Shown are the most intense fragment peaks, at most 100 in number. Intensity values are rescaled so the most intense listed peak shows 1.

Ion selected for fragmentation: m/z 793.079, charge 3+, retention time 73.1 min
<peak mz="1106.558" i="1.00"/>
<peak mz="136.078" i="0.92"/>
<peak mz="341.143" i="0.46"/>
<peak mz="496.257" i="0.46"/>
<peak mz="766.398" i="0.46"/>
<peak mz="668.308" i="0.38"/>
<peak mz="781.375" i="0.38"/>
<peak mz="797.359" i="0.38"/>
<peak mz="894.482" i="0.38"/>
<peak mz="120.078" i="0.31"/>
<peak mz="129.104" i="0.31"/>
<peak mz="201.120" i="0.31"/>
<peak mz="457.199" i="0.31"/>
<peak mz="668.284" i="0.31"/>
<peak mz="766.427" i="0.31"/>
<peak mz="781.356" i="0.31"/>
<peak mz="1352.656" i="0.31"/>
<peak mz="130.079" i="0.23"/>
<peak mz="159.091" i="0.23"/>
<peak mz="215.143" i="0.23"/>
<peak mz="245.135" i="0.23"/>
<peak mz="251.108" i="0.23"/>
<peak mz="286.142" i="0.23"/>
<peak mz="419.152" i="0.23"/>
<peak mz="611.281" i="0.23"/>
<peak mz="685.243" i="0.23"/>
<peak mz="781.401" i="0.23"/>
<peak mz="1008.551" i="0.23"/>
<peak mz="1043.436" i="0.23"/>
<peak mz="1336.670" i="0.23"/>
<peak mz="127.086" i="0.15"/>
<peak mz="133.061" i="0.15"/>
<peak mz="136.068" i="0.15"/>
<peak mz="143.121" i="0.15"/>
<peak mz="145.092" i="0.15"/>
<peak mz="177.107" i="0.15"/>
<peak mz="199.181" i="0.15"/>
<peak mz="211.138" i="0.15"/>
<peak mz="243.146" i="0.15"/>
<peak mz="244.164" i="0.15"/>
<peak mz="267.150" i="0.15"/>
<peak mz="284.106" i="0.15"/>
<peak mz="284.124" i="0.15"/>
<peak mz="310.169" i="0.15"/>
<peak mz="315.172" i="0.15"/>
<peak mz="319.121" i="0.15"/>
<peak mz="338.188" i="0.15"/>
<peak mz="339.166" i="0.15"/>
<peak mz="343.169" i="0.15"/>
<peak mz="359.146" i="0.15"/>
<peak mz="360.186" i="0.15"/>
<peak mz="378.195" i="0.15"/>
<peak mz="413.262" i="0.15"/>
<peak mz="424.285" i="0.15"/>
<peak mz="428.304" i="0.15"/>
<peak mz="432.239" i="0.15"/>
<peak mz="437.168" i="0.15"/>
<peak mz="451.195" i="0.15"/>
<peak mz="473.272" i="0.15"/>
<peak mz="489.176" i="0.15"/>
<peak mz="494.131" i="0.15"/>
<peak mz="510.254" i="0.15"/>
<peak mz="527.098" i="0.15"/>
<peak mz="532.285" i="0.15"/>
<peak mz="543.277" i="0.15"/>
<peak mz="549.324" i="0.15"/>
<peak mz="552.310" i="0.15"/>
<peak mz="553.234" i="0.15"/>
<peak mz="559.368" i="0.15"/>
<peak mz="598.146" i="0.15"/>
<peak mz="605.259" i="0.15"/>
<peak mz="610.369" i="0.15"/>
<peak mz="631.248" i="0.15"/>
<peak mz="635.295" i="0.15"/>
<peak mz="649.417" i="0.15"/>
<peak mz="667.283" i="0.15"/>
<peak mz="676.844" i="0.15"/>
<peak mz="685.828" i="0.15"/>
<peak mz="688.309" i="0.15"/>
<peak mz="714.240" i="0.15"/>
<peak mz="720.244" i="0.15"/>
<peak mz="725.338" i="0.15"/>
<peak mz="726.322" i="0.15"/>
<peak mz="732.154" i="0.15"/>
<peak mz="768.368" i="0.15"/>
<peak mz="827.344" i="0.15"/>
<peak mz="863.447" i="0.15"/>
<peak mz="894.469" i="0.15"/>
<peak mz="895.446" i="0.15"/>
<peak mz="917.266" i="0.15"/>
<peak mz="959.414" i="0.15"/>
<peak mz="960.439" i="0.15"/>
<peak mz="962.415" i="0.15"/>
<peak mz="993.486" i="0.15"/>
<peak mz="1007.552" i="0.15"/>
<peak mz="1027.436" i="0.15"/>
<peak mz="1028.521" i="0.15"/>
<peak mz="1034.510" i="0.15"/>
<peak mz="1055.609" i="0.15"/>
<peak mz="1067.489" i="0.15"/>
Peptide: IPVPFPDPAGDYTLLIGDWYK
Probability: 90%
Modified residues: none
Formula: C116H165N23O31
Calculated monoisotopic mass: 2376.2042 Da
Explained intensity: 28%
Cleavages seen: 9 of 20
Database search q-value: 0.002
Observed mass: 2376.215 Da
Residues whose order the peaks leave open: I1-V3, P4-D7, P8-D11, Y12-T13, W19-K21
Peaks accounted for: 120.078 -> immonium F; 129.104 -> y1-H2O; 136.078 -> immonium Y; 159.091 -> immonium W; 284.124 -> internal DPA; 286.142 -> internal IGD; 437.168 -> internal GDYT; 496.257 -> y3; 605.259 -> internal PAGDYT; 611.281 -> y4; 668.308 -> y5; 766.427 -> b7; 781.375 -> y6; 894.469 -> y7; 1007.552 -> y8; 1034.510 -> y18²⁺; 1106.558 -> b11; 1352.656 -> b13-H2O

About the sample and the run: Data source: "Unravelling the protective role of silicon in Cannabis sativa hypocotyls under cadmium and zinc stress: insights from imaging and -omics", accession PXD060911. Sample organism: Cannabis sativa. The study asks how cadmium and zinc stress affect bast fibre formation in young hemp hypocotyls, and whether silicon protects against them. Plants were grown as control, silicon alone, cadmium, cadmium plus silicon, zinc, and zinc plus silicon, with 4 biological replicates each. Hypocotyl cell wall proteins were extracted in fractions and analysed by proteomics alongside microscopy. The sample: material: hypocotyl; treatment: control. Digestion of the proteins employed trypsin. The instrument in this experiment was TripleTOF 6600; ions were fragmented by CID.